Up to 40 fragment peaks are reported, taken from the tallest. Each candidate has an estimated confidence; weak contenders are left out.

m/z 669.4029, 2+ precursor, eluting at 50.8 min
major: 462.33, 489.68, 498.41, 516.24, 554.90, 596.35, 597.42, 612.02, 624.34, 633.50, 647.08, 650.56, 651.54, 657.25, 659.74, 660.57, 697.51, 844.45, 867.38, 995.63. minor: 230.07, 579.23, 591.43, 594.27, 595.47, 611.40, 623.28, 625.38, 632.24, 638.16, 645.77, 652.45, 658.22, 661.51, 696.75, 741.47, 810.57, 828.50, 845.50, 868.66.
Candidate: none found

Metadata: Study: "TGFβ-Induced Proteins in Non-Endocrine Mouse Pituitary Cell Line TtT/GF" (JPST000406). Sample source (organism): Mus musculus. Sample conditions: strain: TtT/GF; material: cultured cells; silac mix: vehicle (light) and TGFβ (heavy); fraction: fraction 24. Protease for the digest: trypsin. MS instrument: LTQ Orbitrap. MS2 resolution: low (0.5 m/z tolerance).